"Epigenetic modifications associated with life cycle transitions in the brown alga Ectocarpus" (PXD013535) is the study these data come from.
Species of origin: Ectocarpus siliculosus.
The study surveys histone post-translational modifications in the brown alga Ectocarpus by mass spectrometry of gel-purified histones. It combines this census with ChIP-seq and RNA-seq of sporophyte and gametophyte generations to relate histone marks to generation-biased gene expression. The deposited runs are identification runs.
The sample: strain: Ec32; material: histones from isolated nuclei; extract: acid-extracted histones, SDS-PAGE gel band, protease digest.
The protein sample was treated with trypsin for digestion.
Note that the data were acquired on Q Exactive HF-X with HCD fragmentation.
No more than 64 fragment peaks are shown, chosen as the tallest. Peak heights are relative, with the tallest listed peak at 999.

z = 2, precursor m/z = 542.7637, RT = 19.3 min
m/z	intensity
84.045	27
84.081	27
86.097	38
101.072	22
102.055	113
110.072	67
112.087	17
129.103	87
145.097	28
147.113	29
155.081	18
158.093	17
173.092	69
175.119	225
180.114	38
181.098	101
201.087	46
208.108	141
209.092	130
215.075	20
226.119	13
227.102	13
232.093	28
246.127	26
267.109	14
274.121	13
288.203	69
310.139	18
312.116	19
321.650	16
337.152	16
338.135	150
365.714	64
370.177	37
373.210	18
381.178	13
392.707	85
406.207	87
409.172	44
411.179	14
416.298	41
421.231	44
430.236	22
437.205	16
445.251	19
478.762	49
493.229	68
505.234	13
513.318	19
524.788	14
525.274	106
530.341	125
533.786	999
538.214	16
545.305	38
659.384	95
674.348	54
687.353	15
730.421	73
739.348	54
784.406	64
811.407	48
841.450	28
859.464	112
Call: VC[Propionamide]HEAAVER (fairly high, 90%)
Mods: propionamide on C2 | Formula: C44H73N15O15S | Monoisotopic mass: 1083.5131 Da | Error: -0.3 ppm | Intensity explained: 20% | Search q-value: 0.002 | Protein match: Methionine aminopeptidase (Esi_0044_0017, D8LNA6) | Location: 186-194
What each peak is:
84.045	27	E-H2O immonium
84.081	27	?
86.097	38	?
101.072	22	?
102.055	113	E immonium
110.072	67	H immonium
112.087	17	R-NH3 immonium
129.103	87	?
145.097	28	?
147.113	29	?
155.081	18	?
158.093	17	y(1)-NH3
173.092	69	?
175.119	225	y(1)
180.114	38	?
181.098	101	?
201.087	46	?
208.108	141	?
209.092	130	?
215.075	20	?
226.119	13	?
227.102	13	?
232.093	28	?
246.127	26	a(2)
267.109	14	?
274.121	13	b(2)
288.203	69	?
310.139	18	?
312.116	19	?
321.650	16	?
337.152	16	?
338.135	150	?
365.714	64	?
370.177	37	?
373.210	18	?
381.178	13	?
392.707	85	?
406.207	87	y(7)²⁺
409.172	44	?
411.179	14	b(3)
416.298	41	?
421.231	44	?
430.236	22	?
437.205	16	?
445.251	19	?
478.762	49	?
493.229	68	y(8)²⁺
505.234	13	?
513.318	19	?
524.788	14	?
525.274	106	?
530.341	125	?
533.786	999	?
538.214	16	?
545.305	38	y(5)
659.384	95	?
674.348	54	y(6)
687.353	15	?
730.421	73	?
739.348	54	?
784.406	64	?
811.407	48	y(7)
841.450	28	?
859.464	112	?